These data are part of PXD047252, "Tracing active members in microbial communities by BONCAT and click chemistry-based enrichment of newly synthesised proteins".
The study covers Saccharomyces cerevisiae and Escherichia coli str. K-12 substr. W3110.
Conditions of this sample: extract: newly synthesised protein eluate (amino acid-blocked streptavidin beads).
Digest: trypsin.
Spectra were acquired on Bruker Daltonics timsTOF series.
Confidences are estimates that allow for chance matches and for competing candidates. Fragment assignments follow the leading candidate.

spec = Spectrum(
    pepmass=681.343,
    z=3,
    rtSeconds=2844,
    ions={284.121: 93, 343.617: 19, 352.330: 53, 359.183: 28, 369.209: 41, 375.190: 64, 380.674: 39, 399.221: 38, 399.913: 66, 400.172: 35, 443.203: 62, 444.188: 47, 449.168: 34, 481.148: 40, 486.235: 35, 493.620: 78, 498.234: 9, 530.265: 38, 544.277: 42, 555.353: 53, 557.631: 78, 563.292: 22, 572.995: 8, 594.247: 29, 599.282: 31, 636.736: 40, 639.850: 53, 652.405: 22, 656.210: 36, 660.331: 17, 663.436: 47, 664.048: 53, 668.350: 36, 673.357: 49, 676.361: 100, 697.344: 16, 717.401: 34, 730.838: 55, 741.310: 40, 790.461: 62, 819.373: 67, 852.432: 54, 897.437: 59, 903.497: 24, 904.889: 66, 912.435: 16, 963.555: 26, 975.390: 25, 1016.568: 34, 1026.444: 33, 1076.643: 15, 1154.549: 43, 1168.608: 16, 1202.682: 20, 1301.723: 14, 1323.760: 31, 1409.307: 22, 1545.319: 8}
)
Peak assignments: y6+ (676.361) | b4+ (486.235) | y9+ (1016.568) | b10+ (1026.444) | y8+ (903.497) | y5+ (563.292)
Putative peptide: WVEAGEAPADINLLGEMVK (prob. 90%)
Modified residues: none
Chemical formula: C91H144N22O29S
Share of listed intensity explained: 11%
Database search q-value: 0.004
Organism: Escherichia coli
Measured neutral mass: 2041.007 Da
Residues whose order the peaks leave open: W1-A4, G5-D10, N12-L13, G15-K19